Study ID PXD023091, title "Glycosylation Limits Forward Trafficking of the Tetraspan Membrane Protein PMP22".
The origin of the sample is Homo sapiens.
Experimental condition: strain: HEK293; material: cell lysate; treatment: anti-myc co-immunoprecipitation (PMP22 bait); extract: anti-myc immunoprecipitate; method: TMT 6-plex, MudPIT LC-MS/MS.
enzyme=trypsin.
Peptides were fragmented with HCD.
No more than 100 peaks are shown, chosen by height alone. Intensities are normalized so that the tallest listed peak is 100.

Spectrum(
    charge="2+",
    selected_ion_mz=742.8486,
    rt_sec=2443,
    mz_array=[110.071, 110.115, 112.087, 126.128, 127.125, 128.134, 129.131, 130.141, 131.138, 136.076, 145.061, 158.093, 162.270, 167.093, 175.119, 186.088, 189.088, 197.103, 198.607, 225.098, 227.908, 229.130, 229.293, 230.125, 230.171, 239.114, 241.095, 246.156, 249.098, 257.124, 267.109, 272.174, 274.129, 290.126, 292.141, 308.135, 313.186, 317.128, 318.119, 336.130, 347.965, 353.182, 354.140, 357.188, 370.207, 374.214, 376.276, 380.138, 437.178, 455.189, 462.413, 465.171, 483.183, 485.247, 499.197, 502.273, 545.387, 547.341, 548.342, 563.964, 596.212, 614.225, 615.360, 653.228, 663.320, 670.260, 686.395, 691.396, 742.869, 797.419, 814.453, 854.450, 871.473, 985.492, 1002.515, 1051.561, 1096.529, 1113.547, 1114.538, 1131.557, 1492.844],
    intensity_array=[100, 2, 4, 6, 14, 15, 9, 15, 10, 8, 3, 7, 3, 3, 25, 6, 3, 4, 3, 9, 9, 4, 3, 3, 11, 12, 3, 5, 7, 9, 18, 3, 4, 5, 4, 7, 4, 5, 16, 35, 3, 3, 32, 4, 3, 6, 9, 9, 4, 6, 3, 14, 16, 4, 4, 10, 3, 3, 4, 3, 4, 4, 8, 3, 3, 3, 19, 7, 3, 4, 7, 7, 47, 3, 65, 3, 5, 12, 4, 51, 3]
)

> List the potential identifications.
ESHEMGQALQQAR
Confidence: 0.99
Other contenders: none

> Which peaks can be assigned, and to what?
175.119 y1+, 246.156 y2+, 374.214 y3+, 502.273 y4+, 615.360 y5+, 686.395 y6+, 814.453 y7+, 871.473 y8+, 1002.515 y9+, 1131.557 y10+, 354.140 b3+, 483.183 b4+, 614.225 b5+, 336.130 b6++, 158.093 y1-NH3+, 229.130 y2-NH3+, 357.188 y3-NH3+, 485.247 y4-NH3+, 797.419 y7-NH3+, 854.450 y8-NH3+, 985.492 y9-NH3+, 1113.547 y10-H2O+, 465.171 b4-H2O+, 596.212 b5-H2O+, 653.228 b6-H2O+, 189.088 a2+, 455.189 a4+, 186.088 GQ internal, 197.103 SH-CO internal, 225.098 SH internal, 239.114 HE-CO internal, 249.098 HE-H2O internal, 257.124 QQ internal, 267.109 HE internal, 313.186 QAL internal, 317.128 MGQ internal, 370.207 LQQ internal, 110.071 Imm-H, 112.087 Imm-R-NH3, 126.128 tag reporter, 127.125 tag reporter, 128.134 tag reporter, 129.131 tag reporter, 130.141 tag reporter, 131.138 tag reporter